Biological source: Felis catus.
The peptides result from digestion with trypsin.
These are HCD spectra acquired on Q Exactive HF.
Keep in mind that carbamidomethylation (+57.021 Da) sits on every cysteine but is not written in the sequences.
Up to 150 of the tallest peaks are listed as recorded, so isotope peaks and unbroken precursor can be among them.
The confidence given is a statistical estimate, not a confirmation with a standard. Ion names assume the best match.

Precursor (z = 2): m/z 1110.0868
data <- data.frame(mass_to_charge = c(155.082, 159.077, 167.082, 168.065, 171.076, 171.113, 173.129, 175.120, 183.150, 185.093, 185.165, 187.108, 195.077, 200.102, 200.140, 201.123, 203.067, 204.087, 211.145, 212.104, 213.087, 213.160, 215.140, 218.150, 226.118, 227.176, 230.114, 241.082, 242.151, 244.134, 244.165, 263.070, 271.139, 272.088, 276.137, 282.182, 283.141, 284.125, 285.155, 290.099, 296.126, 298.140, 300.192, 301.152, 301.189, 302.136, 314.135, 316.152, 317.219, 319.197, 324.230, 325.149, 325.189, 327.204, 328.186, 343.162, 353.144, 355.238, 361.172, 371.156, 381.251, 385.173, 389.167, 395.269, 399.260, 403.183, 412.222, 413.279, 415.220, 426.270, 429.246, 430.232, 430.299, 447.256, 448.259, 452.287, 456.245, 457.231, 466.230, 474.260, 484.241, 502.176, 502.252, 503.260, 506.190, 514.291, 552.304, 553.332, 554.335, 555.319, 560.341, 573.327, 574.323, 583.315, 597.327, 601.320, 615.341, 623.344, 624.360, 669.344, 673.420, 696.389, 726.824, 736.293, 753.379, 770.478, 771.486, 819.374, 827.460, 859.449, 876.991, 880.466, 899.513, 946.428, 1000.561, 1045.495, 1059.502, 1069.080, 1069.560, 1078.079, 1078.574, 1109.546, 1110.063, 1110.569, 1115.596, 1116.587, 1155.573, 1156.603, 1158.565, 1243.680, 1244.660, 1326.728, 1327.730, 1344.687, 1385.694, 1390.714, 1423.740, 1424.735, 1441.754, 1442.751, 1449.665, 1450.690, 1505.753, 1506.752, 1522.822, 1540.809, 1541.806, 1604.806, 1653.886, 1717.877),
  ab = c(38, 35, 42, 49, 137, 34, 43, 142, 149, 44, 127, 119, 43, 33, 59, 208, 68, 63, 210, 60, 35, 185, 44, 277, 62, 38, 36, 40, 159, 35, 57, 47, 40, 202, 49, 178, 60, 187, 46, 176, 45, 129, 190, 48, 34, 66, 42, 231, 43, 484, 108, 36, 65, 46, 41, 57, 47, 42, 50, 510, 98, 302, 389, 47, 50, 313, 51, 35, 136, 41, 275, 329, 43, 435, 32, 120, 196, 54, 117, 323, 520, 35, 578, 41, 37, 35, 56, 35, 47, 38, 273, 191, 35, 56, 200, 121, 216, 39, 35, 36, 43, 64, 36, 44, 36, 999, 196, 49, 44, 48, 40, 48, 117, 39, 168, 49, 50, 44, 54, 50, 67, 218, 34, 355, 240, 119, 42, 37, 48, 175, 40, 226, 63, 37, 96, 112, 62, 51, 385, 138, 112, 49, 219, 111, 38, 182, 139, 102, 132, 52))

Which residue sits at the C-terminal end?
Lysine (K)

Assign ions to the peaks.
218.15 → y(2)+ +AK
319.20 → y(3)+ +T
447.26 → y(4)+ +Q
560.34 → y(5)+ +I
673.42 → y(6)+ +L
770.48 → y(7)+ +P
899.51 → y(8)+ +E
1000.56 → y(9)+ +T
1115.60 → y(10)+ +D
1243.68 → y(11)+ +K
1390.71 → y(12)+ +M[Oxidation]
1505.75 → y(13)+ +D
753.38 → y(13)++
1604.81 → y(14)+ +V
1717.88 → y(15)+ +L
859.45 → y(15)++
201.12 → b(2)+ +IS
316.15 → b(3)+ +D
403.18 → b(4)+ +S
502.25 → b(5)+ +V
615.34 → b(6)+ +L
1449.67 → b(13)+
200.14 → y(2)-H2O+
301.19 → y(3)-H2O+
429.25 → y(4)-H2O+
430.23 → y(4)-NH3+
1326.73 → y(12)-CH4SO+
1441.75 → y(13)-CH4SO+
827.46 → y(15)-CH4SO++
298.14 → b(3)-H2O+
385.17 → b(4)-H2O+
484.24 → b(5)-H2O+
597.33 → b(6)-H2O+
696.39 → b(7)-H2O+
173.13 → a(2)+
1078.08 → parent-CH4SO++
183.15 → PL-CO internal
185.17 → VL-CO internal
187.11 → SV internal
203.07 → SD internal
211.15 → PL internal
212.10 → QT-H2O internal
213.16 → VL internal
227.18 → LI internal
230.11 → QT internal
242.15 → IQ internal
263.07 → DM[Oxidation] internal
272.09 → SDS-H2O internal
276.14 → M[Oxidation]K internal
282.18 → SVL-H2O internal
283.14 → QTA-H2O internal
284.13 → DSV-H2O internal
290.10 → SDS internal
300.19 → SVL internal
301.15 → QTA internal
302.14 → DSV internal
324.23 → PLI internal
328.19 → LVD internal
389.17 → SDSV internal
399.26 → SVLV internal
415.22 → DSVL internal
452.29 → PLIQ internal
506.19 → DM[Oxidation]KD internal
553.33 → PLIQT internal
448.26 → y(4)+ isotope
503.26 → b(5)+ isotope
771.49 → y(7)+ isotope
1078.57 → parent-CH4SO++ isotope
1327.73 → y(12)-CH4SO+ isotope
1442.75 → y(13)-CH4SO+ isotope
1506.75 → y(13)+ isotope

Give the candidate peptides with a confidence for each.
ISDSVLVDM[Oxidation]KDTEPLIQTAK (99%)

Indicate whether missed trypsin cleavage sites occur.
Missed cleavages: 1; C-terminal to K10.

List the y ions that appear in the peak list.
y2, y3, y4, y5, y6, y7, y8, y9, y10, y11, y12, y13, y14 and y15.